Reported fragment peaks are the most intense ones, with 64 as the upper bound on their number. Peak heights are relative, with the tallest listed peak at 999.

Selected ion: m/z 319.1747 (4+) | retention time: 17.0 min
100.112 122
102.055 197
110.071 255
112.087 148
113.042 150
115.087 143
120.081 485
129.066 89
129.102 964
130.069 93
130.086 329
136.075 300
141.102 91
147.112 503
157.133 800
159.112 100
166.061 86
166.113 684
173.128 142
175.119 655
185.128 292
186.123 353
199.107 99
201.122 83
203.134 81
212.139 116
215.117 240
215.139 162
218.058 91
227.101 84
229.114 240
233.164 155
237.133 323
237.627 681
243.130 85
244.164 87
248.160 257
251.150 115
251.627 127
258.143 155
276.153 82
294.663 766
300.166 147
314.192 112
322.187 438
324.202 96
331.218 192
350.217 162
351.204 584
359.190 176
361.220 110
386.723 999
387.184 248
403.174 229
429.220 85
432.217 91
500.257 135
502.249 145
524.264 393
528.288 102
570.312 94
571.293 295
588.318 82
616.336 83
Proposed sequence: GKNCVAIAADRR
Confidence in the match: firm, 99%
Modifications: none | Chemical formula: C51H92N20O16S | Mass error: -1.9 ppm | Cleavages seen: 8 of 11 | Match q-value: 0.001 | Protein match: Proteasome subunit beta type-3 (PSMB3, P49720) | Measured neutral mass: 1272.670 Da
Explained peaks: 386.723 y7++ | 294.663 y5++ | 166.113 y2++ | 175.119 y1+ | 351.204 y6++ | 186.123 b2+ | 571.293 y5-NH3+ | 215.117 y3-NH3++ | 403.174 b4+ | 331.218 y2+ | 112.087 R-NH3 immonium | 300.166 b3+ | 502.249 b5+ | 500.257 y4-NH3+ | 251.627 b5++ | 314.192 y2-NH3+ | 570.312 y5-H2O+ | 429.220 y3-NH3+ | 588.318 y5+

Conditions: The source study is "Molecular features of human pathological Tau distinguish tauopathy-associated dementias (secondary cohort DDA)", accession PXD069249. The sample was sourced from Homo sapiens. Pathological Tau was isolated from post-mortem brain tissue of people with different tauopathies to find disease-specific molecular features. This subset compares progressive supranuclear palsy, corticobasal degeneration and Pick's disease in one brain region (Brodmann area 39). Peptides were produced with trypsin as the protease. Spectra were acquired by HCD fragmentation; the instrument was Q Exactive HF.